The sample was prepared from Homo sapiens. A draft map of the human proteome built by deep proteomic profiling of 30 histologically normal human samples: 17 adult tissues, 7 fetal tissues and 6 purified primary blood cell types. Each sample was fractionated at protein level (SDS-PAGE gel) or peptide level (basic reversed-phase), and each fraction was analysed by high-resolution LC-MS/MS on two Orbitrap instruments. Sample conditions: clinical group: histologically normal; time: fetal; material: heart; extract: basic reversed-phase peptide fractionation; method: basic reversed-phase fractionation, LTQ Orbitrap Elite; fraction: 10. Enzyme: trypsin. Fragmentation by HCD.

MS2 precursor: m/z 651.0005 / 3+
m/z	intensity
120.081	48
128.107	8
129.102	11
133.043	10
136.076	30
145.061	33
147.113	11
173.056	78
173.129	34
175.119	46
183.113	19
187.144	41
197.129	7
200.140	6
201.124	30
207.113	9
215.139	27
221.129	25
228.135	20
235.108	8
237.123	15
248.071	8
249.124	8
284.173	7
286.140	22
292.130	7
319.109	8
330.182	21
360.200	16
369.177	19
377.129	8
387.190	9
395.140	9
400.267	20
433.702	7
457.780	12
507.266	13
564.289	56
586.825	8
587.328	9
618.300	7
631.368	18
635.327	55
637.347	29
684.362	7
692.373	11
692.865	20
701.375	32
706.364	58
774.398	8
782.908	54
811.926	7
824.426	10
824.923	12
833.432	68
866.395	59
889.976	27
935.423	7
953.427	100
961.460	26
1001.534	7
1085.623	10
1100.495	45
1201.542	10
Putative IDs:
1) (+43.01)-ELTYQTEEDRKNILR (prob. 50%)
2) (+43.01)-ELTYQTEEDRKNLLR (prob. 50%)
Precursor neutral mass: 1949.980 Da
Fragment assignments under the best match: 175.12 y1; 400.27 y6++; 457.78 y7++; 586.83 y9++; 637.35 y10++; 701.38 y11++; 782.91 y12++; 833.43 y13++; 889.98 y14++; 173.06 b1; 286.14 b2; 387.19 b3; 692.37 y11-H2O++; 692.87 y11-NH3++; 774.40 y12-NH3++; 824.43 y13-H2O++; 824.92 y13-NH3++; 369.18 b3-H2O; 145.06 a1; 136.08 immonium Y; 587.33 y9++ isotope